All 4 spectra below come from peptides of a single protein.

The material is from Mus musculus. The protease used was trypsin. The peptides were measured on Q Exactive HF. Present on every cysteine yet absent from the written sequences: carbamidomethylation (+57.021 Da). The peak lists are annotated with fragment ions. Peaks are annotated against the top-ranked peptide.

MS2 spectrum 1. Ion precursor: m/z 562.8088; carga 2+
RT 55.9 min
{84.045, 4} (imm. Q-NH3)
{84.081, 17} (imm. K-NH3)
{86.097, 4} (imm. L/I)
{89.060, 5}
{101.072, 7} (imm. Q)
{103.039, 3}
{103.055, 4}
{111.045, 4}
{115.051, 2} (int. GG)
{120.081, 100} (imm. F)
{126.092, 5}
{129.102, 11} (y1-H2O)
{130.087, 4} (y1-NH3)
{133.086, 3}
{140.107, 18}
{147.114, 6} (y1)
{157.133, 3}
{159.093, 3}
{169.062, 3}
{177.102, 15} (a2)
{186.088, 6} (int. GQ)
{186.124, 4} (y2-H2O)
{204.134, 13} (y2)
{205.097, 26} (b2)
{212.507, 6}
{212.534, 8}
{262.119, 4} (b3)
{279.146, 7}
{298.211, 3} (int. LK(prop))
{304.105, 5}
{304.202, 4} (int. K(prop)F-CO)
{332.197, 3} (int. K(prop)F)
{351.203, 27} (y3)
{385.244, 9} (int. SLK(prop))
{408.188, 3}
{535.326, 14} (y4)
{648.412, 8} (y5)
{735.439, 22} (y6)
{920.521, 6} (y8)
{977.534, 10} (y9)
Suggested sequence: FGGQSLK(prop)FGK, probability 90%

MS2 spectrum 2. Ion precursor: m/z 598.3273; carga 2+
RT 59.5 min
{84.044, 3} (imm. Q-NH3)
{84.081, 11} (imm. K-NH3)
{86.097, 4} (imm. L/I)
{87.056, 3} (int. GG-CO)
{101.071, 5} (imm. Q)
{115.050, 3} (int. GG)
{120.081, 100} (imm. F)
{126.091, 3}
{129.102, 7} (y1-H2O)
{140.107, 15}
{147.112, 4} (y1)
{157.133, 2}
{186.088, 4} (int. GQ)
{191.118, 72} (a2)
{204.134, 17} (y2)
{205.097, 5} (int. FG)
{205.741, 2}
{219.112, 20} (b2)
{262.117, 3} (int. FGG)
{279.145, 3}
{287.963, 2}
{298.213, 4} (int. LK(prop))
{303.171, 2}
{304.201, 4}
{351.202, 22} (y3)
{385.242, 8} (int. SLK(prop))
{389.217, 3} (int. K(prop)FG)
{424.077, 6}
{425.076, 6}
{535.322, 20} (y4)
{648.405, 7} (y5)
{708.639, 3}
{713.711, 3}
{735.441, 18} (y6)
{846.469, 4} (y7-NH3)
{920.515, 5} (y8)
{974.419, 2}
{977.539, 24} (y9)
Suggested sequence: AFGGQSLK(prop)FGK, probability 90%

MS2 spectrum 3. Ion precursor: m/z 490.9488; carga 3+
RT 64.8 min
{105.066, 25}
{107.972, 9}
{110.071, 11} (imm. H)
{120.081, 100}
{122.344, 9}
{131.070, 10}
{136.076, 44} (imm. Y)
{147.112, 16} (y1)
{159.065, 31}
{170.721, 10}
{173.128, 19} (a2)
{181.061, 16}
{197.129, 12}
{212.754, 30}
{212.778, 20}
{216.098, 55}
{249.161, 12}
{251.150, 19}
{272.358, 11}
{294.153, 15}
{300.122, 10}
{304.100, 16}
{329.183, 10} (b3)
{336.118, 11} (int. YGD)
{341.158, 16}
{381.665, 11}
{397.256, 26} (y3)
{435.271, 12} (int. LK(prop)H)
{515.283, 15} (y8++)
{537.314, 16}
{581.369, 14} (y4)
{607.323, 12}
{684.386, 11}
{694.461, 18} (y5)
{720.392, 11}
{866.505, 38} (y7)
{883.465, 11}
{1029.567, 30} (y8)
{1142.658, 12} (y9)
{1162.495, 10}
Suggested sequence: ISQLYGDLK(prop)HLK, probability 90%

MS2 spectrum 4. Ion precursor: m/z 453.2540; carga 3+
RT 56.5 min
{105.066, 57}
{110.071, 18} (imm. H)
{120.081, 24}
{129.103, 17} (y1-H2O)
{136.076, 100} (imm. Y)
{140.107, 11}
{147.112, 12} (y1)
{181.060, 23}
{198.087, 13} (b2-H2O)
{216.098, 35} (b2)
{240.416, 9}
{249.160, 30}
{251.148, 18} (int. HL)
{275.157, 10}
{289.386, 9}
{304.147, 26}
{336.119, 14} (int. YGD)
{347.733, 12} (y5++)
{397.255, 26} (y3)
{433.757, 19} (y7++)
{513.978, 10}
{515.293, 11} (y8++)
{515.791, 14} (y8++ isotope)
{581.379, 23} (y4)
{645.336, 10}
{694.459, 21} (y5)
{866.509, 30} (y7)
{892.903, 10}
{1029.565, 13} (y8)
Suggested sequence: SQLYGDLK(prop)HLK, probability 90%

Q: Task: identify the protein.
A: Succinate dehydrogenase [ubiquinone] flavoprotein subunit, mitochondrial (Sdha, Q8K2B3).

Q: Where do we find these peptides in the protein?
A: AFGGQSLKFGK (172-182), FGGQSLKFGK (173-182), ISQLYGDLKHLK (539-550), SQLYGDLKHLK (540-550).

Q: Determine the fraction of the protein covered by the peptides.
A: 23 of its 664 residues (3%).